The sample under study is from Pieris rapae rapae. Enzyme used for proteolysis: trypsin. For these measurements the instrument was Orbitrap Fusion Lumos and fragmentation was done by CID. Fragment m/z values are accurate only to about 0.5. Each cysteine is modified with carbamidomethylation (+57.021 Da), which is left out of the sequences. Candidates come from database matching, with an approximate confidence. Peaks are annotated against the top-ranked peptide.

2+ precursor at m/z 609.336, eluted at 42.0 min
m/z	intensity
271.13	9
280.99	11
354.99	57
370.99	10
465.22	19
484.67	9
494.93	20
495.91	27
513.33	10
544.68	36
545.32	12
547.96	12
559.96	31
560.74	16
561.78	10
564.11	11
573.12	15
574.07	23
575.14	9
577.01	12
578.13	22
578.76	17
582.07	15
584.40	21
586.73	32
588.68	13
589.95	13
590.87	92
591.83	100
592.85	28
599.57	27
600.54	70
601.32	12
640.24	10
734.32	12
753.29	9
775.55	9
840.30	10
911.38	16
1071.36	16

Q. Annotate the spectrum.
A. y4 = 465.22; y5 +I = 578.13; y7 +GV = 734.32; y10^2 +RVV = 544.68; b6 = 640.24; b7 +I = 753.29; b8 +S = 840.30; b9 +A = 911.38; b10 +C = 1071.36; prec-H2O^2 = 600.54

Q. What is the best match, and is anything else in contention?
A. ERVVGVISACK (prob. 99%)

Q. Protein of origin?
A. Seminal fluid protein, trypsin-like serine protease domain (A0A220K8M8), residues 362 to 372; the same sequence is also encoded elsewhere (other genes: 1).

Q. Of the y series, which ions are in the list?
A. y4, y5, y7 and y10.